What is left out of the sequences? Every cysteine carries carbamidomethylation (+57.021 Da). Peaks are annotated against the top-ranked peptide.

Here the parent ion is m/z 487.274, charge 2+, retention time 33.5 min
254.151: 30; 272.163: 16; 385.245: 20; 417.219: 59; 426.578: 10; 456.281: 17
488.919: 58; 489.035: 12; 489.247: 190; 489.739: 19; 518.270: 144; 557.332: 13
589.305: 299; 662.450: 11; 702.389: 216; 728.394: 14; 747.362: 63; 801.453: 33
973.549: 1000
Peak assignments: {"y5": 417.219, "y6": 518.270, "y7": 589.305, "y8": 702.389, "y9": 801.453, "b3": 272.163, "b4": 385.245, "b5": 456.281, "b6": 557.332, "b3-H2O": 254.151, "parent": 973.549}
Peptide: ATVLATGGAGR
Certainty: 99%
Modified residues: none
Elemental formula: C40H72N14O14
Bonds covered: 5 of 10
Stretches of unproven order: A1-T2, G7-R11

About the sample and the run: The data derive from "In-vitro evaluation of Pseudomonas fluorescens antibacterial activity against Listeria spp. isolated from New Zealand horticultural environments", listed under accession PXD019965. Species of origin: Pseudomonas fluorescens. Cultures grown 24 h in BHI broth, pelleted; whole-cell lysates urea-denatured, cysteines alkylated with iodoacetamide, trypsin digested; nanoLC-MS/MS on TripleTOF 6600 with information-dependent acquisition, ProteinPilot search against UniProt P. fluorescens. Recorded for this sample: material: cells; medium: BHI broth; time: 24 h growth; extract: whole-cell lysate, tryptic digest. Digestion protease: trypsin. Instrument of acquisition: TripleTOF 6600.